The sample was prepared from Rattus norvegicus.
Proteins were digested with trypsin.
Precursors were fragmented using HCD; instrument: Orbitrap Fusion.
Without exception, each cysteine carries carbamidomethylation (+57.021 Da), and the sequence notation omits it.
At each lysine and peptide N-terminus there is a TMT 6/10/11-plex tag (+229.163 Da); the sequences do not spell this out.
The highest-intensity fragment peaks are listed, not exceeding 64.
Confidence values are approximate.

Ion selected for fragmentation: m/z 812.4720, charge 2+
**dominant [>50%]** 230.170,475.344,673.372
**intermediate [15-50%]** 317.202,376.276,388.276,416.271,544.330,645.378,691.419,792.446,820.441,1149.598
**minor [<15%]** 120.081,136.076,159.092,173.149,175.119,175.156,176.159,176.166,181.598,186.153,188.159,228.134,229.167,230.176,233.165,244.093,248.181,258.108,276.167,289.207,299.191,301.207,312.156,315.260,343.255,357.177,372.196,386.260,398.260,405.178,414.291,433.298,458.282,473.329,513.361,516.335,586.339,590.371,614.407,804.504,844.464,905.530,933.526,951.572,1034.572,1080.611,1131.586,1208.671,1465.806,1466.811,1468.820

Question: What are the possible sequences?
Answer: SVQEFLTDVK
Probability correct: 0.99

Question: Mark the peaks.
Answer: 120.081 = immonium F; 228.134 = int VQ; 230.170 = cleaved tag; 258.108 = int QE; 289.207 = a1; 317.202 = b1; 357.177 = int VQE; 376.276 = y1; 388.276 = a2; 398.260 = b2-H2O; 405.178 = int QEF; 416.271 = b2; 475.344 = y2; 516.335 = a3; 544.330 = b3; 590.371 = y3; 645.378 = a4; 673.372 = b4; 691.419 = y4; 792.446 = a5; 804.504 = y5; 820.441 = b5; 905.530 = a6; 933.526 = b6; 951.572 = y6; 1034.572 = b7; 1080.611 = y7; 1131.586 = b8-H2O; 1149.598 = b8; 1208.671 = y8

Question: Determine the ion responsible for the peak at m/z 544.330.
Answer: m/z 544.330 is assigned as b3, that is, the first 3 residues (SVQ), charge 1+.

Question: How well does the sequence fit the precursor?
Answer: +0.6 ppm, based on a calculated m/z of 812.4715.

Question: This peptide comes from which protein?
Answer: Tyrosine-protein kinase BAZ1B (Baz1b, A6J0E2), residues 1393 to 1402.